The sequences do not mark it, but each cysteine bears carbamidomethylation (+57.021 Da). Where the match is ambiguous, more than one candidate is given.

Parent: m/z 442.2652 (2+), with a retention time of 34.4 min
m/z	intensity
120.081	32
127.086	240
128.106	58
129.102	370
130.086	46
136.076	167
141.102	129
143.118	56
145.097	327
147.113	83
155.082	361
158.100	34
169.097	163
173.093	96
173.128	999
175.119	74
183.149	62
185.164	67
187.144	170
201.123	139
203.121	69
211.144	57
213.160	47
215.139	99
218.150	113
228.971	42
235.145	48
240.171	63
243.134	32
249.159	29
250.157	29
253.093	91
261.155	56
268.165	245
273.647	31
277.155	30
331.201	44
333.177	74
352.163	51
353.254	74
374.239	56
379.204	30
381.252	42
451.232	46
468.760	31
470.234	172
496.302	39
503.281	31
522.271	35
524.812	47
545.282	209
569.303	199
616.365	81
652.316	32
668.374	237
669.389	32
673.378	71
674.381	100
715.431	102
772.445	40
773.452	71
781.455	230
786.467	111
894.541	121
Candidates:
  PAVLELGGK: 99%
Elemental formula: C40H70N10O12 | Monoisotopic mass: 882.5175 Da | Precursor mass error: -1.8 ppm | Matched intensity: 24% | Bonds covered: 7 of 8 | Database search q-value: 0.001 | Observed mass: 882.516 Da | Residues whose order the peaks leave open: none
Fragment assignments: y1-H2O (129.102), y1-NH3 (130.086), a2 (141.102), y1 (147.113), b2 (169.097), a3 (240.171), b3-H2O (250.157), y3 (261.155), b3 (268.165), a4 (353.254), y4 (374.239), b4 (381.252), y5 (503.281), y6 (616.365), y7 (715.431), y8 (786.467)

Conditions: Conditions of this sample: organism: Metallosphaera javensis; material: whole cells; treatment: none (host monoculture). Cleavage enzyme: trypsin. The peptide ions were fragmented by HCD; the mass spectrometer was Orbitrap Exploris 480.